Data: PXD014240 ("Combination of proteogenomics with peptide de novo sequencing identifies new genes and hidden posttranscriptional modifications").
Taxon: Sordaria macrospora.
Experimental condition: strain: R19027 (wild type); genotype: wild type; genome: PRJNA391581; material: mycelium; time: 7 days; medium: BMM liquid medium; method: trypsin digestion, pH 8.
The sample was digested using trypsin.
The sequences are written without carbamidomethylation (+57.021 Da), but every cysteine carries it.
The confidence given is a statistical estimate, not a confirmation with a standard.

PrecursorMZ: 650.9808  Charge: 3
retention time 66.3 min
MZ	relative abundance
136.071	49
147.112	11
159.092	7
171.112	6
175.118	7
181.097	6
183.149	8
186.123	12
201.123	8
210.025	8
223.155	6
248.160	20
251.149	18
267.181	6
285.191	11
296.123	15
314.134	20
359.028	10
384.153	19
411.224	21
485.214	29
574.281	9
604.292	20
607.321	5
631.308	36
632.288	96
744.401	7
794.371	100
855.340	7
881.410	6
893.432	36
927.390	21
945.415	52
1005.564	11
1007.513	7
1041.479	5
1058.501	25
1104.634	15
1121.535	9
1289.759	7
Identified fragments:
147.11	y1
201.12	int. LS
223.16	a2
248.16	y2
251.15	b2
296.12	int. PTD-18
314.13	int. PTD
384.15	int. YGY
411.22	y3
485.21	b4
574.28	y4
604.29	a5
631.31	y5
632.29	b5
794.37	y6
881.41	b8-64
893.43	y7
927.39	b8-18
945.42	b8
1058.50	b9
1121.54	y9
Proposed sequence: HLSM[Oxidation]FPTDLVYGYYTK (very high)
Mods: oxidation on M4 | Precursor error: -1.4 ppm | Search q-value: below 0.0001 | Source protein: Acetyl-CoA hydrolase (SMACR_09176, A0A8S8ZFY2) | Location: 121-136 | Organism: Sordaria macrospora | Neutral mass: 1949.921 Da | Order taken from the database: H1-L2, S3-M4, P6-T7